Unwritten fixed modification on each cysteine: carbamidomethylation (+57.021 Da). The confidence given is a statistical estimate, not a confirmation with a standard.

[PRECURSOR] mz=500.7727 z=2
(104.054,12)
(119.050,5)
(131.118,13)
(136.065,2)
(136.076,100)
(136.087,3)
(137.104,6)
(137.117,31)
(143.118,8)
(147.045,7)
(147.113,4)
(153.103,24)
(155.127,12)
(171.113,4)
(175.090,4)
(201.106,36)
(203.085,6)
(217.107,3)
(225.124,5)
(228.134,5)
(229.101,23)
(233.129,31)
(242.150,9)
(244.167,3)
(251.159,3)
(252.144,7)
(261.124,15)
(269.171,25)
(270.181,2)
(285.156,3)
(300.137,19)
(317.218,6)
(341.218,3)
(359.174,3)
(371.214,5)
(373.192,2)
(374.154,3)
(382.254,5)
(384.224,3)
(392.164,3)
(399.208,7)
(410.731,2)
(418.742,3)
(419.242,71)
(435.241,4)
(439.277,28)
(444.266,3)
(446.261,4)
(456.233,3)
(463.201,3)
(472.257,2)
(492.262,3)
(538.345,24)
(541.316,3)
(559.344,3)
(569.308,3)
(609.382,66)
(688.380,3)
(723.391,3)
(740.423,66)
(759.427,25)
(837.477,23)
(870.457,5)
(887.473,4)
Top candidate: YPMAVGLNK(+8) (firm, 99%)
Chemical formula: C39[13C]6H73N9[15N]2O12S | Monoisotopic mass: 999.5303 Da | Intensity explained: 81% | Bond coverage: 8 of 8 | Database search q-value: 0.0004 | Source protein: Large ribosomal subunit protein eL36 (RPL36, Q9Y3U8) | Residues: 5-13 | Organism: Homo sapiens | Precursor neutral mass: 999.531 Da | Residues whose order the peaks leave open: none
Fragment annotation: 136.076 Imm-Y; 419.242 y8^2; 609.382 y6; 740.423 y7; 201.106 internal PM-CO; 137.117 y1-H2O; 233.129 a2; 439.277 y4; 269.171 y2; 538.345 y5; 837.477 y8; 229.101 internal PM; 300.137 internal PMA; 261.124 b2; 155.127 y1; 104.054 Imm-M; 143.118 internal AV-CO; 252.144 y2-NH3; 399.208 internal PMAV; 203.085 internal MA; 382.254 y3; 228.134 internal LN; 171.113 internal AV; 175.090 internal MA-CO; 251.159 y2-H2O; 285.156 internal GLN; 384.224 internal VGLN; 463.201 b4; 492.262 p-NH3^2; 341.218 internal AVGL; 392.164 b3; 723.391 y7-NH3; 359.174 internal MAVG; 374.154 b3-H2O; 410.731 y8-NH3^2; 270.181 internal VGL

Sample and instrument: Sample from Homo sapiens. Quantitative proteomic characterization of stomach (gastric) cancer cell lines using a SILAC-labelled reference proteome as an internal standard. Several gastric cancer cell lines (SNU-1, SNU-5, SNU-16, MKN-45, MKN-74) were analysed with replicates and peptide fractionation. Sample details: strain: MKN-45; material: cells; health: stomach cancer; fraction: fraction 7. The peptides result from digestion with trypsin. The spectra come from Q Exactive, and fragmentation was by HCD.